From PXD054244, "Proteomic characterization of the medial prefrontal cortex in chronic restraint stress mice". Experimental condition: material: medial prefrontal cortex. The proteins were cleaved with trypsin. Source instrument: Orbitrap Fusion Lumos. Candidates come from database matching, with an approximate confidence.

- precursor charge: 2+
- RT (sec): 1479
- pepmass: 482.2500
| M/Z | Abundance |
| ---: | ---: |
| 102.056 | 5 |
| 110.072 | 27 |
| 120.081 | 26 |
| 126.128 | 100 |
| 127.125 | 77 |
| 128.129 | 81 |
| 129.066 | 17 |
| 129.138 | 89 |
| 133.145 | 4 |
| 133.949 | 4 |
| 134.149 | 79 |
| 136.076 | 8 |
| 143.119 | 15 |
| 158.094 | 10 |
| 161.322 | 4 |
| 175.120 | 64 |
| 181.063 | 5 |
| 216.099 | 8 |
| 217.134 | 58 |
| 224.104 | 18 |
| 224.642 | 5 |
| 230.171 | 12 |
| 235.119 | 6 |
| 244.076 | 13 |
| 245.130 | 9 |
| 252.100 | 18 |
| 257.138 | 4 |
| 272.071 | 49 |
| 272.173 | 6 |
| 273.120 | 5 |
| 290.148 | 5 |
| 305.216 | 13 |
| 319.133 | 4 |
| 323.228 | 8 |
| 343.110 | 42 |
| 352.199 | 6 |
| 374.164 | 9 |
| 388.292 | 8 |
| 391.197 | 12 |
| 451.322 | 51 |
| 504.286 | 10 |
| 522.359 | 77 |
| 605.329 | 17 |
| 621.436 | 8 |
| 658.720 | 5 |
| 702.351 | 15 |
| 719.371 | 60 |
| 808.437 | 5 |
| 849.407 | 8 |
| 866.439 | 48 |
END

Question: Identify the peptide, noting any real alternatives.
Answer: PFNTLTDR, 0.99

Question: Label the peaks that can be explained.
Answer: 175.120 (y1), 290.148 (y2), 391.197 (y3), 504.286 (y4), 605.329 (y5), 719.371 (y6), 866.439 (y7), 245.130 (b2), 158.094 (y1-NH3), 273.120 (y2-NH3), 374.164 (y3-NH3), 702.351 (y6-NH3), 849.407 (y7-NH3), 217.134 (a2), 120.081 (immonium F)